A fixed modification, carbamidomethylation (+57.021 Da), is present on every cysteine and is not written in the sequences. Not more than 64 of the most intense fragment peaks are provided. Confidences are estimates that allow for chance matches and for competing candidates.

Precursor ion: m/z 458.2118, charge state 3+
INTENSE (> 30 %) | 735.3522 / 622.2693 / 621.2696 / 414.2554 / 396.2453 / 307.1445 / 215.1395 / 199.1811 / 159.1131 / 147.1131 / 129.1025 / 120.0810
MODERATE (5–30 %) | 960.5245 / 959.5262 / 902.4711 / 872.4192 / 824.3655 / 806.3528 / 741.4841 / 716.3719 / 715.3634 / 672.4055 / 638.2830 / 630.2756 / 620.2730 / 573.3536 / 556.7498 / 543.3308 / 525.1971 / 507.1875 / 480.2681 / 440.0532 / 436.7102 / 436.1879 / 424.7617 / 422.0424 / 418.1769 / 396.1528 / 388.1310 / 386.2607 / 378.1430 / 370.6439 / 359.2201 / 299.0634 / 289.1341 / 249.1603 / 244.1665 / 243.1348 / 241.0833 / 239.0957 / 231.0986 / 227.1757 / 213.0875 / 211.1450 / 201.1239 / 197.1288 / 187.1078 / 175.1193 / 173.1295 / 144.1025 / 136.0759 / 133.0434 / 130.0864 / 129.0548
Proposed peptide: IEEEHLWECK (very strong)
Chemical formula: C60H89N15O20S
Calculated monoisotopic mass: 1371.6129 Da
Mass error: +0.5 ppm
Explained intensity: 41%
Bond coverage: 8 of 9
Neutral mass: 1371.614 Da
Order not shown by the fragments: none
Ions assigned:
147.1131: y1
307.1445: y2
436.1879: y3
622.2693: y4
735.3522: y5
872.4192: y6
436.7102: y6²⁺
630.2756: y9²⁺
243.1348: b2
638.2830: b5
129.1025: y1-H2O
130.0864: y1-NH3
289.1341: y2-H2O
418.1769: y3-H2O
556.7498: y8-H2O²⁺
621.2696: y9-H2O²⁺
620.2730: b5-H2O
215.1395: a2
378.1430: EEH-H2O internal
396.1528: EEH internal
525.1971: EEEH internal
133.0434: imm C(cam)

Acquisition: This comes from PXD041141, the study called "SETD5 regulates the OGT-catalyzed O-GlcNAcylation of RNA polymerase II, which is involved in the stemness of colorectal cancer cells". Species: Homo sapiens. Experimental condition: strain: HEK293T; material: cells, anti-FLAG immunoprecipitate (SETD5 gel band); genotype: Flag-SETD5 and OGT overexpression; treatment: Thiamet-G (OGA inhibitor); extract: anti-FLAG immunoprecipitation, in-gel tryptic digest. The protease used was trypsin. Fragmentation was carried out by HCD, with Orbitrap Fusion Lumos as the instrument.